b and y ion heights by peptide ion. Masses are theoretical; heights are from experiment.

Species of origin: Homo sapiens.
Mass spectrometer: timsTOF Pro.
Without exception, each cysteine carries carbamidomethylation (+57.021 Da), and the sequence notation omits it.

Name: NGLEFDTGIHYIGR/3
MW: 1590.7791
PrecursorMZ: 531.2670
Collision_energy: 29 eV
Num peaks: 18
285.1557 63 b3
323.1770 53 y5(2+)
345.2245 28 y3
408.2298 61 y7(2+)
414.1983 17 b4
458.7536 100 y8(2+)
508.2878 83 y4
516.2671 45 y9(2+)
589.8013 75 y10(2+)
645.3467 64 y5
654.3226 47 y11(2+)
758.4308 49 y6
815.4523 25 y7
834.3629 48 b8
916.4999 37 y8
1031.5269 51 y9
1178.5953 39 y10
1307.6378 34 y11

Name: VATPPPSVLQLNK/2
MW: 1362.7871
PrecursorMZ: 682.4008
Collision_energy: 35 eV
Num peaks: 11
369.2133 92 b4
466.2660 55 b5
615.3824 50 y5
714.4509 100 y6
801.4828 56 y7
862.5033 54 b9
898.5356 83 y8
995.5884 82 y9
1092.6411 67 y10
1193.6888 38 y11
1264.7260 78 y12

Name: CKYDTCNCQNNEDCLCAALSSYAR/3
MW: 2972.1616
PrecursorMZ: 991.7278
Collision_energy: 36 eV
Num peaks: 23
409.2194 51 y3
452.1962 100 b3
567.2231 62 b4
583.2834 98 y5
668.2708 82 b5
696.3675 100 y6
767.4046 93 y7
794.2847 74 b12(2+)
815.3534 82 y14(2+)
828.3015 23 b6
838.4418 84 y8
851.7982 100 b13(2+)
936.4042 79 y16(2+)
942.3444 75 b7
988.3555 85 b15(2+)
998.4724 42 y9
1068.3708 81 b16(2+)
1111.5564 98 y10
1139.4080 85 b18(2+)
1230.4336 74 b9
1239.4659 62 b20(2+)
1271.5872 17 y11
1343.0253 59 y22(2+)

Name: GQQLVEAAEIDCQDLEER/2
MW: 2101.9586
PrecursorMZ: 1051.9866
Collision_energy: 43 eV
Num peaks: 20
314.1459 50 b3
427.2299 52 b4
433.2041 45 y3
526.2984 40 b5
546.2882 25 y4
655.3409 41 b6
661.3151 26 y5
726.3781 80 b7
789.3737 7 y6
797.4152 55 b8
926.4578 22 b9
949.4044 43 y7
1039.5419 51 b10
1064.4313 44 y8
1154.5688 38 b11
1177.5154 30 y9
1306.5580 100 y10
1377.5951 26 y11
1448.6322 24 y12
1577.6748 43 y13

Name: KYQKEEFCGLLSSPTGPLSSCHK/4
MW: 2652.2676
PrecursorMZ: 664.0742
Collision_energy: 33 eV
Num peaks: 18
443.2160 100 y8(2+)
444.2024 47 y3
493.7398 79 y9(2+)
542.2662 87 y10(2+)
585.7661 81 b9(2+)
585.7822 73 y11(2+)
618.2664 86 y5
629.2982 68 y12(2+)
642.3081 97 b10(2+)
731.3505 77 y6
770.8931 6 y15(2+)
828.4033 57 y7
885.4247 31 y8
924.4426 38 y17(2+)
986.4724 38 y9
1083.5251 55 y10
1170.5248 36 b9
1483.7250 40 b12

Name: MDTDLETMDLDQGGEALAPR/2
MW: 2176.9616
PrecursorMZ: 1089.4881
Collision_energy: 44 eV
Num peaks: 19
272.1717 71 y2
343.2088 100 y3
348.1224 70 b3
463.1493 82 b4
576.2334 41 b5
656.3726 59 y6
705.2760 73 b6
713.3940 54 y7
770.4155 41 y8
806.3237 74 b7
898.4741 46 y9
937.3641 37 b8
1013.5010 52 y10
1052.3911 88 b9
1126.5851 22 y11
1241.6121 73 y12
1372.6526 33 y13
1408.5607 33 b12
1602.7428 29 y15

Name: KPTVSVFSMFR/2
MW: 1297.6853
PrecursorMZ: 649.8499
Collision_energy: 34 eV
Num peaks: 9
540.2599 35 y4
612.3715 44 b6
687.3283 55 y5
786.3967 66 y6
873.4287 100 y7
972.4971 54 y8
977.5125 52 b9
1073.5448 46 y9
1170.5975 69 y10

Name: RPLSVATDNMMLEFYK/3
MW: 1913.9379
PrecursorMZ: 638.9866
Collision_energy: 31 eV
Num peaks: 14
454.2773 78 b4
457.2445 18 y3
543.2740 89 b10(2+)
553.3456 58 b5
586.2872 47 y4
624.3828 81 b6
699.3712 50 y5
725.4305 52 b7
830.4117 65 y6
831.3993 100 y14(2+)
840.4574 54 b8
954.5003 95 b9
961.4521 48 y7
1291.5697 63 y10

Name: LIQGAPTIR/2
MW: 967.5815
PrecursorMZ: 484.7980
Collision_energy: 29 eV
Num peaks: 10
288.2030 30 y2
355.2340 16 b3
389.2507 28 y3
412.2554 17 b4
486.3035 47 y4
557.3406 19 y5
614.3621 29 y6
681.3930 21 b7
742.4206 100 y7
855.5047 20 y8